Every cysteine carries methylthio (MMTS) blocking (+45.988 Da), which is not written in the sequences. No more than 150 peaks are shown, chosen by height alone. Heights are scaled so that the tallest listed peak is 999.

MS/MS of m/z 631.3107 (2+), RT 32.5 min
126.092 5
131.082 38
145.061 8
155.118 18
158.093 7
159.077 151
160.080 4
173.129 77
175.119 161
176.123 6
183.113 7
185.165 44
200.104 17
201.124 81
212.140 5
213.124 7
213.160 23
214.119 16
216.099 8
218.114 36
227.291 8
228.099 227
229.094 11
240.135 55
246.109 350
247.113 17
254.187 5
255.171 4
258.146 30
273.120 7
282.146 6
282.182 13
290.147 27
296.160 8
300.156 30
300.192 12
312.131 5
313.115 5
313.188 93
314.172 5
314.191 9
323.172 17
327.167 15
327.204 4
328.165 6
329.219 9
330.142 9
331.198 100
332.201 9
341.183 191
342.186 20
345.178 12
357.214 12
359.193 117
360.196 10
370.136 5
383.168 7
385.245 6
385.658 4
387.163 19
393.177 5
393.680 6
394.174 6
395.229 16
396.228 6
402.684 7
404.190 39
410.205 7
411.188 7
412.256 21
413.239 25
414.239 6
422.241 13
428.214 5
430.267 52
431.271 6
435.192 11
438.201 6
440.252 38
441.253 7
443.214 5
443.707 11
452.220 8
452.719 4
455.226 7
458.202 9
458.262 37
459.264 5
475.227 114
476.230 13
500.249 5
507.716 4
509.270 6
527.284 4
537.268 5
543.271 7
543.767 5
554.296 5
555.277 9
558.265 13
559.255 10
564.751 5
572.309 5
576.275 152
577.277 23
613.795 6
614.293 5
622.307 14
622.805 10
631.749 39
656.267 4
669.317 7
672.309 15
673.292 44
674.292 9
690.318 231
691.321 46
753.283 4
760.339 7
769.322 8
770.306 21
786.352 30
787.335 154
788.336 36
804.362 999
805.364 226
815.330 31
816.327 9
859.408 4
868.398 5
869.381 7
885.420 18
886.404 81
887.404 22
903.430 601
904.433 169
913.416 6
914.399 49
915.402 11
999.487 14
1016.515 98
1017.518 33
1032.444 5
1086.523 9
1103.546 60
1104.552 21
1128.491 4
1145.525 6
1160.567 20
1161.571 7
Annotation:
a2 131.08
y1-NH3 158.09
b2 159.08
b2 iso1 160.08
int. TV-CO 173.13
y1 175.12
y1 iso1 176.12
int. TV-H2O 183.11
int. TV 201.12
int. NT 216.10
int. NN 229.09
b3-H2O 240.14
b3 258.15
int. NTG 273.12
int. VSI-H2O 282.18
int. VSI 300.19
int. NNT-H2O 312.13
b4-H2O 327.17
int. NNT 330.14
b4 345.18
int. NNTG 387.16
y7-H2O^2+ 393.68
y7-NH3^2+ 394.17
y7^2+ 402.68
a5 430.27
a5 iso1 431.27
b5-H2O 440.25
b5-H2O iso1 441.25
b5 458.26
b5 iso1 459.26
b6-H2O 554.30
b6-NH3 555.28
b6 572.31
precursor-H2O^2+ 622.31
precursor-H2O^2+ iso1 622.81
y6-H2O 672.31
y6-NH3 673.29
y6-NH3 iso1 674.29
y6 690.32
y6 iso1 691.32
y7-H2O 786.35
y7-NH3 787.34
y7-NH3 iso1 788.34
y7 804.36
y7 iso1 805.36
y10-NH3 1086.52
y10 1103.55
y10 iso1 1104.55
Best hit: GTVSINENNTGR
Confidence: very likely, 90%
Not ruled out: GTVSINNENTGR (long shot, 10%)
Modified residues: none; Formula: C49H84N18O21; Monoisotopic mass: 1260.6058 Da; Mass error: +0.8 ppm; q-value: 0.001; Measured neutral mass: 1260.607 Da

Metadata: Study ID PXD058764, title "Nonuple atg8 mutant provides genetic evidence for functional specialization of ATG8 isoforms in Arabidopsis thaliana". The biological source of the sample is Arabidopsis thaliana. Recorded for this sample: strain: Col-0; material: seedlings, 7-day-old; extract: streptavidin pull-down of biotinylated proteins, on-bead trypsin digest. Protein digestion was performed with trypsin. The peptide ions were fragmented by HCD; the mass spectrometer was Orbitrap Exploris 480.